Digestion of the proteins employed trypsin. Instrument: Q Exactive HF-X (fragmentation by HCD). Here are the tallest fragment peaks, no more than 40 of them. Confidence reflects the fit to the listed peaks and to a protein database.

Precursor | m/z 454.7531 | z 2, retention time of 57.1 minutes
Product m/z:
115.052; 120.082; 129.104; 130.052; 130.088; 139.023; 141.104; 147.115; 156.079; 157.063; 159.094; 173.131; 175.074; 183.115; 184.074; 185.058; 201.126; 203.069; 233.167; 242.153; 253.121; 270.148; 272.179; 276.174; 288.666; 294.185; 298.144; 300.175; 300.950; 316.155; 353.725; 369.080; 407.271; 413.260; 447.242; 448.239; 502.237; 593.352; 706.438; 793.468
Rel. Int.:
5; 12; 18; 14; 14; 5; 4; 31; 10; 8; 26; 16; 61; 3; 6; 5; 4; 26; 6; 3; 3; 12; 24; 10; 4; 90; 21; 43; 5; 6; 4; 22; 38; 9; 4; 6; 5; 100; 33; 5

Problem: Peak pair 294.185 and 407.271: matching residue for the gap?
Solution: Difference 113.086, in line with leucine or isoleucine (L/I) (residue mass 113.084).

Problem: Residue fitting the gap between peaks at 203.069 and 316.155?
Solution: The residue matching the gap of 113.086 is leucine or isoleucine (L/I), residue mass 113.084.

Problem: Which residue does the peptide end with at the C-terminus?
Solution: It is lysine (K).

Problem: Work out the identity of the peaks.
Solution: 147.115 is y1; 294.185 is y2; 407.271 is y3; 593.352 is y4; 706.438 is y5; 353.725 is y5++; 793.468 is y6; 203.069 is b2; 316.155 is b3; 502.237 is b4; 129.104 is y1-H2O; 130.088 is y1-NH3; 276.174 is y2-H2O; 288.666 is y4-NH3++; 185.058 is b2-H2O; 298.144 is b3-H2O; 175.074 is a2; 173.131 is int SI-CO; 183.115 is int SI-H2O; 201.126 is int SI; 272.179 is int IW-CO; 300.175 is int IW; 413.260 is int IWI; 447.242 is int WIF; 120.082 is immonium F; 159.094 is immonium W

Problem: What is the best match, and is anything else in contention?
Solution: DSIWIFK (99%)

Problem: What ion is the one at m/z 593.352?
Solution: You are looking at y4 at m/z 593.352, which corresponds to the last 4 residues (WIFK), charge 1+.

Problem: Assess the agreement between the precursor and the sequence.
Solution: The calculated m/z is 454.7475, so the error is +12.4 ppm.

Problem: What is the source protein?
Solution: histidine kinase (RAK27_15075, A0AAW9JXG8, Carnobacterium maltaromaticum), residues 45 to 51.